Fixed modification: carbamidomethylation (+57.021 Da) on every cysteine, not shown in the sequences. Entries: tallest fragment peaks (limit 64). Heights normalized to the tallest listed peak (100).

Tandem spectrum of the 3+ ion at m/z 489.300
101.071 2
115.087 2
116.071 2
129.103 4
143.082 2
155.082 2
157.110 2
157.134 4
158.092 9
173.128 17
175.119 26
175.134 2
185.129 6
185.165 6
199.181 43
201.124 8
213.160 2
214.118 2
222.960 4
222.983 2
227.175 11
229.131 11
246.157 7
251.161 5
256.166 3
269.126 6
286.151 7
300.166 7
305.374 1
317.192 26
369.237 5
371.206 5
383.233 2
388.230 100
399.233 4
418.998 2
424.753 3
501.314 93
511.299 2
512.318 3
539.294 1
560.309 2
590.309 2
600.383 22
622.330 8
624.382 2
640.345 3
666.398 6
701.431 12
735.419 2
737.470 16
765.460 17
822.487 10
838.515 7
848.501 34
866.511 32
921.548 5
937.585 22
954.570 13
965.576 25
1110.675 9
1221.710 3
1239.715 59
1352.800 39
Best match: LLERPGVTVIAAAR (firm)
Matched intensity: 92%
Cleavages seen: 12 of 13
Measured neutral mass: 1464.878 Da
Order taken from the database: P5-G6
What each peak is: 115.09 is int. AA-CO, 143.08 is int. AA, 155.08 is int. PG, 157.11 is y1-H2O, 157.13 is int. IA-CO, 158.09 is y1-NH3, 173.13 is int. VT-CO, 175.12 is y1, 185.13 is int. IA, 185.17 is int. VI-CO, 199.18 is a2, 201.12 is int. VT, 213.16 is int. VI, 214.12 is int. AAA, 227.18 is b2, 229.13 is y2-NH3, 246.16 is y2, 251.16 is y5++, 256.17 is int. IAA, 286.15 is int. ER, 300.17 is y3-NH3, 317.19 is y3, 371.21 is y4-NH3, 383.23 is b7++, 388.23 is y4, 399.23 is int. LER, 424.75 is b8-H2O++, 501.31 is y5, 512.32 is b4, 600.38 is y6, 666.40 is b6, 701.43 is y7, 737.47 is a7, 765.46 is b7, 838.52 is a8, 848.50 is b8-H2O, 866.51 is b8, 937.59 is a9, 954.57 is y10, 965.58 is b9, 1110.68 is y11, 1221.71 is y12-H2O, 1239.72 is y12, 1352.80 is y13

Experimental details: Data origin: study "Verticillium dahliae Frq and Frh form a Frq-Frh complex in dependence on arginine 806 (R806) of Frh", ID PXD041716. The sample is from Verticillium dahliae JR2. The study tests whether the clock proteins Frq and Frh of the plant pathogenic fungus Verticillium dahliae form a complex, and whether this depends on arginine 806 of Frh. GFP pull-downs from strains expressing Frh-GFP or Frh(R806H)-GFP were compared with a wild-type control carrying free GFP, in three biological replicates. The sample: strain: JR2; material: mycelium; medium: simulated xylem medium; time: 2 days; extract: GFP pull-down eluate. The digestion used trypsin. The spectra were recorded on Q Exactive HF. Where isotope peaks gave a fragment's charge, it was converted to its singly charged m/z.